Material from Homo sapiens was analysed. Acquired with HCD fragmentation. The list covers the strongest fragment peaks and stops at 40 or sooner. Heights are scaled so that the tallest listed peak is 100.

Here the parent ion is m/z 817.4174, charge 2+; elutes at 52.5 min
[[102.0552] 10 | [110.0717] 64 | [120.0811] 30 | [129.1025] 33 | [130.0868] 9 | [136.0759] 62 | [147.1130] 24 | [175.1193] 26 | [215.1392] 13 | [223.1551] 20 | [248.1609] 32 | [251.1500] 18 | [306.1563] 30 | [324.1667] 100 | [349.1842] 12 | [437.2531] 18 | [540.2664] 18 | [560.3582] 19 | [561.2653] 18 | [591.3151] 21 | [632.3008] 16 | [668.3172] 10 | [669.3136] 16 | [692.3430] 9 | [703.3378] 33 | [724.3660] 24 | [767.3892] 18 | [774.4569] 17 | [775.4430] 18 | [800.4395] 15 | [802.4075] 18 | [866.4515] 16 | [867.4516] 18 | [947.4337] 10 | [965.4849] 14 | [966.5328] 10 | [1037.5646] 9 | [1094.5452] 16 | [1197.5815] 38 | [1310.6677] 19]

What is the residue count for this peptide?
A total of 14 residues.

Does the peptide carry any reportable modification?
Yes, it is modified: carbamidomethylation on C5.

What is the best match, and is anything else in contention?
SVHIC[+57.0215]AVVVEYETK
Assignment confidence: confident
Other possibilities: none close

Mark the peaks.
324.1667 → b3+
110.0717 → Imm-H
136.0759 → Imm-Y
1197.5815 → y10+
129.1025 → y1-H2O+
248.1609 → y2+
306.1563 → b3-H2O+
147.1130 → y1+
724.3660 → y12++
223.1551 → int HI-CO
1310.6677 → y11+
251.1500 → int HI
867.4516 → y7+
437.2531 → b4+
540.2664 → y4+
767.3892 → b7+
669.3136 → y5+
866.4515 → b8+
668.3172 → b6+
102.0552 → Imm-E
130.0868 → y1-NH3+
1037.5646 → y9+